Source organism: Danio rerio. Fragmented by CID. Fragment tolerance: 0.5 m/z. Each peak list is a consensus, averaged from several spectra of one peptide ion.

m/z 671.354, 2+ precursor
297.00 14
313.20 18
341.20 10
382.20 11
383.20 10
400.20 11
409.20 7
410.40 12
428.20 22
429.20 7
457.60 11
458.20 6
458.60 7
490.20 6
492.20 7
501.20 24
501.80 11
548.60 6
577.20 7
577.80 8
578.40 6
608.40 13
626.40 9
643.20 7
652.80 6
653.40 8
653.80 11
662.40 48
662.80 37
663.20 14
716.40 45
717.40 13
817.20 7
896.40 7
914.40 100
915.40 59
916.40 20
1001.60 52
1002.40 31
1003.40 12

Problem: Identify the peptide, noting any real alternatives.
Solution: GLGLSPTPEQQSK [99%]

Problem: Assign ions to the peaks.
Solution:
490.20 → y4
716.40 → y6
409.20 → y7²⁺
914.40 → y8
458.20 → y8²⁺
1001.60 → y9
501.20 → y9²⁺
341.20 → b4
428.20 → b5
626.40 → b7
896.40 → y8-H2O
410.40 → b5-H2O
608.40 → b7-H2O
313.20 → a4
400.20 → a5 or y7-H2O²⁺
662.40 → precursor-H2O²⁺
429.20 → b5 13C
717.40 → y6 13C
915.40 → y8 13C
1002.40 → y9 13C

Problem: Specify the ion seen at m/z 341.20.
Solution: Ion: b4. m/z: 341.20. Corresponds to the first 4 residues (GLGL), charge 1+.

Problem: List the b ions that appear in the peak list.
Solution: b4, b5 and b7.

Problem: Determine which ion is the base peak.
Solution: m/z 914.40 corresponds to y8, i.e. the last 8 residues (PTPEQQSK), charge 1+.

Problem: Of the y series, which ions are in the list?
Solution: y4, y6, y7, y8 and y9.